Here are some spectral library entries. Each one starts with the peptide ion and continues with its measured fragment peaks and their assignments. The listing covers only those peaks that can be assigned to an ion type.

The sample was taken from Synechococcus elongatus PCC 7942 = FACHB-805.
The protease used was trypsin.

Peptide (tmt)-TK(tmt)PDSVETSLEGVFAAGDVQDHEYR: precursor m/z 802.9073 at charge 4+
120.0811	663	F immonium
175.1192	118	y1
219.1129	81	int(FA)
230.1704	237	tag ion
338.1823	191	y2
450.7817	308	b4++
494.2977	79	b5++
543.8321	151	b6++
604.2841	401	y4
608.3533	290	b7++
649.8715	108	b8-H2O++
658.8770	249	b8++
693.3878	435	b9-H2O++
702.3931	632	b9++
719.3114	109	y5
749.9297	197	b10-H2O++
758.9354	265	b10++
823.4567	356	b11++
847.3696	137	y6
851.9672	999	b12++
901.5011	170	b13++
946.4382	193	y7
1061.4642	84	y8
1118.4865	350	y9
1189.5242	312	y10
1260.5613	227	y11
1407.6299	175	y12
Chance of being right: 99%

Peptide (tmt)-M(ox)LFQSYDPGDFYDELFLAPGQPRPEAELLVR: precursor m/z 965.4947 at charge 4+
120.0812	880	F immonium
136.0759	720	Y immonium
175.1192	686	y1
230.1705	447	tag ion
233.1651	156	int(LF-CO)
245.0771	198	int(DE)
261.1600	172	int(LF)
270.1087	999	int(DPG)
279.0978	208	int(YD)
283.1409	211	int(PGQ)
377.2060	188	b1
385.1356	232	int(DPGD)
417.1772	212	int(PGDF)
490.2900	268	b2
500.3562	203	y4
573.3607	180	b3-CH4SO
637.3584	312	b3
695.2672	286	int(PGDFYD)
701.4178	212	b4-CH4SO
731.4128	785	y13++
765.4172	361	b4
766.9313	641	y14++
823.4734	653	y15++
852.4499	198	b5
897.0074	757	y16++
926.5315	255	y8
953.5495	277	y17++
954.0510	355	y17++ 13C
1015.5121	171	b6
1018.0709	292	y18++
1066.5410	846	b7-CH4SO
1075.5852	324	y19++
1130.5396	930	b7
1157.1174	215	y20++
1162.6614	182	y10-NH3
1444.7914	206	y13-NH3
Chance of being right: 99%

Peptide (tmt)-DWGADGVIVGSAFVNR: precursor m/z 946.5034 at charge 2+
120.0812	279	F immonium
158.0927	96	y1-NH3
175.1192	458	y1
230.1705	999	tag ion
272.1352	122	y2-NH3
345.1974	464	b1
503.2833	83	a2
531.2767	124	b2
588.2978	87	b3
750.3900	117	y7
774.3622	311	b5
831.3829	180	b6
849.4553	78	y8
902.4562	87	a7
930.4531	254	b7
962.5441	119	y9
1043.5363	150	b8
1118.6334	531	y11
1142.6038	72	b9
1361.7207	162	y14
1547.7963	250	y15
Chance of being right: 99%